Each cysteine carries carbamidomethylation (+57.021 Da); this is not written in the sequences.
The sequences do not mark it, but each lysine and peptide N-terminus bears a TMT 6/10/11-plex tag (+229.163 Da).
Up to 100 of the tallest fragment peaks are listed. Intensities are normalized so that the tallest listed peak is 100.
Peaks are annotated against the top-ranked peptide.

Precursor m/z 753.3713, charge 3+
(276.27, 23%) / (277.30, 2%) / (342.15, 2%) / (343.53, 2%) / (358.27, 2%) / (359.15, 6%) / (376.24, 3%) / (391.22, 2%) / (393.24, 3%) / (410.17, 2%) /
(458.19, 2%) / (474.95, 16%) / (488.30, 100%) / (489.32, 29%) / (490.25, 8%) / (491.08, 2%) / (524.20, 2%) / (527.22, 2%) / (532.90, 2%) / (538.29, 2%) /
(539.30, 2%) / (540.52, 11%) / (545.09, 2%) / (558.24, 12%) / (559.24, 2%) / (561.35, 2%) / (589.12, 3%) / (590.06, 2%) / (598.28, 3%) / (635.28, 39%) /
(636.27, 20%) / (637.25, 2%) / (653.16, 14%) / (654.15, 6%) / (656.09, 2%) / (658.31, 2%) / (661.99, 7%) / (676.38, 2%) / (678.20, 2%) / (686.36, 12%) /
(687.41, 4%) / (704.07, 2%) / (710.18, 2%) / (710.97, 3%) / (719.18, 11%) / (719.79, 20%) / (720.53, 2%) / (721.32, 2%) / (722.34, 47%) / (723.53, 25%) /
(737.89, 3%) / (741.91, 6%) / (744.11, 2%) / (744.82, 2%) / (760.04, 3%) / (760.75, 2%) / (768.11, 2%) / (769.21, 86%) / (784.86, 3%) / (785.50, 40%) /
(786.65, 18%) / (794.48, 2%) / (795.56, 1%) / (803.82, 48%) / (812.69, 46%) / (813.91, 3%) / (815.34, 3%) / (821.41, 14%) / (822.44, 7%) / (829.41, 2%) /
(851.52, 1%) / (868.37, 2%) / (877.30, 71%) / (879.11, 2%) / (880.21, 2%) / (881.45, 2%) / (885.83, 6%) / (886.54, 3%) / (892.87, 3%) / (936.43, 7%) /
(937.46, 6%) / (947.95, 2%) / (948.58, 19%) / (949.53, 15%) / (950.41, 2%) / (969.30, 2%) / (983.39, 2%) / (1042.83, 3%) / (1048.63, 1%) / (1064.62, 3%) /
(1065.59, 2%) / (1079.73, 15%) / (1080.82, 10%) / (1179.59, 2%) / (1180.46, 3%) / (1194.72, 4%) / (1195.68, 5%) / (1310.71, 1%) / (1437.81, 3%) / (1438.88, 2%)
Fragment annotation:
y2 276.27
y4 488.30
y5 635.28
y6 722.34
y7 821.41
y8 936.43
y9 1064.62
y10 1179.59
b3 558.24
b4 686.36
b5 785.50
b6 948.58
b6++ 474.95
b7 1079.73
b7++ 540.52
b8 1194.72
b9++ 661.99
b10 1437.81
b10++ 719.79
b11++ 769.21
b12++ 812.69
b13-H2O++ 877.30
y4 isotope 489.32
b3 isotope 559.24
y5 isotope 636.27
b4 isotope 687.41
y6 isotope 723.53
b5 isotope 786.65
y7 isotope 822.44
y9 isotope 1065.59
b7 isotope 1080.82
b10 isotope 1438.88
Assignment: QSIQVYMDQDVSFPDTR (secure)
Calculated monoisotopic mass: 2257.0888 Da | Error: +1.5 ppm | Intensity explained: 74% | Backbone bonds with an ion: 12 of 16 | Protein's organism: Paratrimastix pyriformis | Residues whose order the peaks leave open: Q1-I3, P14-D15, T16-R17

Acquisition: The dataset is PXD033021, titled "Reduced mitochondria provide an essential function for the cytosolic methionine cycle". Sample species: Paratrimastix pyriformis. Experimental condition: material: cells; tmt channels: differential centrifugation subcellular fractions (LOPIT). The digest was prepared with trypsin. Setup: Orbitrap Fusion, CID. Fragments were measured at unit resolution, so match them within 0.5 m/z.